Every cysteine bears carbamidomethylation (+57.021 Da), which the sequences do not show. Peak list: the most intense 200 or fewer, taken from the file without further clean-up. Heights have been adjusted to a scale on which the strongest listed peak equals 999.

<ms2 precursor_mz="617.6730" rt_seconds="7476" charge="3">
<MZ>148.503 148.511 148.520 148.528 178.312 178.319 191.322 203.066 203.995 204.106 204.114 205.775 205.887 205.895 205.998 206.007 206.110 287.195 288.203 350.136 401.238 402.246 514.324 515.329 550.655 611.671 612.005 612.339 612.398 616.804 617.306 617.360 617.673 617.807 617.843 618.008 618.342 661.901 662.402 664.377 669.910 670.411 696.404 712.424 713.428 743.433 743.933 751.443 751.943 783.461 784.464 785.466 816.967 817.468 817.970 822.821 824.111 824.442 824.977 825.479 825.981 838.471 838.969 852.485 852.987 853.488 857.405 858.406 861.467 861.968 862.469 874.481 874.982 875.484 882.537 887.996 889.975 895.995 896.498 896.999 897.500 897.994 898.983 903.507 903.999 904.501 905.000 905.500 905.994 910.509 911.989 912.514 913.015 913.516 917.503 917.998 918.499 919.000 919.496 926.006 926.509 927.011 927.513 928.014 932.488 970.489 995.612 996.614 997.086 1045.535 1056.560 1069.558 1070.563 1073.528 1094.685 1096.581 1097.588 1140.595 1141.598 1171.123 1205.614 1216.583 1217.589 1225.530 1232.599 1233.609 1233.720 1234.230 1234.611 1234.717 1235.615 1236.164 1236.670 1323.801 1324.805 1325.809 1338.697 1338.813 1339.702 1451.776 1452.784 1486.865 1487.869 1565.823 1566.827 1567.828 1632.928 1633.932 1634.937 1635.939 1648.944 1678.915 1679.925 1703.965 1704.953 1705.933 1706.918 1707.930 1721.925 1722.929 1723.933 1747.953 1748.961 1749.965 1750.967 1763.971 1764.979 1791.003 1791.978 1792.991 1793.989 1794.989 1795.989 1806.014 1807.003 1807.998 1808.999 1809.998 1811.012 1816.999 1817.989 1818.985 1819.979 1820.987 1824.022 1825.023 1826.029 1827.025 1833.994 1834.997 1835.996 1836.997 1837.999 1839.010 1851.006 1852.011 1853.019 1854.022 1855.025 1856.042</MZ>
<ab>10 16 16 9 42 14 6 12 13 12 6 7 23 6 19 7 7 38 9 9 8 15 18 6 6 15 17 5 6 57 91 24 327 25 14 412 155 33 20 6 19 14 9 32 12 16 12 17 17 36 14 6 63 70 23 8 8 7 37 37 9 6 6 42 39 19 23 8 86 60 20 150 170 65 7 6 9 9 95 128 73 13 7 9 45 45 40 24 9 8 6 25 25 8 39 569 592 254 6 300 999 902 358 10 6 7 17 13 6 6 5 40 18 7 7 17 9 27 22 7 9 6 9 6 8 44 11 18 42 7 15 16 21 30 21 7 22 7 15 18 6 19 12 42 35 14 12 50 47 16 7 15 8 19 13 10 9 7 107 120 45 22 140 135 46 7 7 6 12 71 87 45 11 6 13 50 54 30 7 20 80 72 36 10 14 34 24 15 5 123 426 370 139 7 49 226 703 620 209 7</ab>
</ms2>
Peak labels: 203.066 is b2 | 287.195 is z2 | 288.203 is z2+H | 350.136 is b3 | 401.238 is z3 | 402.246 is z3+H | 514.324 is z4 | 515.329 is z4+H | 611.671 is prec-H2O 3+ | 612.005 is prec-H2O 3+ 13C | 612.339 is prec-H2O 3+ 13C2 | 612.398 is y11 2+ | 617.673 is prec 3+ | 618.008 is prec 3+ 13C | 618.342 is prec 3+ 13C2 | 661.901 is z12 2+ | 662.402 is z12 2+ 13C | 669.910 is y12 2+ | 670.411 is y12 2+ 13C | 712.424 is z6 | 713.428 is z6+H | 743.433 is z13 2+ | 743.933 is z13 2+ 13C | 751.443 is y13 2+ | 751.943 is y13 2+ 13C | 783.461 is z7 | 784.464 is z7+H | 785.466 is z7+H 13C | 816.967 is z14 2+ | 817.468 is z14 2+ 13C | 817.970 is z14 2+ 13C2 | 824.977 is y14 2+ | 825.479 is y14 2+ 13C | 825.981 is y14 2+ 13C2 | 857.405 is c7 | 858.406 is c7 13C | 861.467 is c15 2+ | 861.968 is c15 2+ 13C | 862.469 is c15 2+ 13C2 | 874.481 is z15 2+ | 874.982 is z15 2+ 13C | 875.484 is z15 2+ 13C2 | 882.537 is z8 | 926.006 is prec 2+ | 970.489 is c8 | 995.612 is z9 | 996.614 is z9 13C | 1069.558 is c9 | 1070.563 is c9 13C | 1094.685 is z10 | 1140.595 is c10 | 1141.598 is c10 13C | 1323.801 is z12+H | 1324.805 is z12+H 13C | 1325.809 is z12+H 13C2 | 1338.697 is c12 | 1338.813 is y12 | 1339.702 is c12 13C | 1451.776 is c13 | 1452.784 is c13 13C | 1486.865 is z13+H | 1487.869 is z13+H 13C | 1565.823 is c14 | 1566.827 is c14 13C | 1567.828 is c14 13C2 | 1632.928 is z14 | 1633.932 is z14+H | 1634.937 is z14+H 13C | 1635.939 is z14+H 13C2 | 1648.944 is y14 | 1721.925 is c15 | 1722.929 is c15 13C | 1723.933 is c15 13C2 | 1747.953 is z15 | 1748.961 is z15+H | 1749.965 is z15+H 13C | 1750.967 is z15+H 13C2 | 1763.971 is y15 | 1764.979 is y15 13C | 1851.006 is prec
Rank 1: SDFYDIVLVATPLNRK (0.99)
Modified residues: none
Mass error: +1.8 ppm
Intensity explained: 29%
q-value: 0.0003
Protein's organism: Homo sapiens
Residues the ladder does not order: T11-P12

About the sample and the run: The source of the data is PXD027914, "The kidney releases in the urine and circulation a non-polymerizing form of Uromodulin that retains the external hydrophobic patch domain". Species sampled: Homo sapiens. Conditions of this sample: method: Orbitrap Fusion Lumos, trypsin digest, EThcD. The sample was digested using trypsin. Fragmentation | EThcD.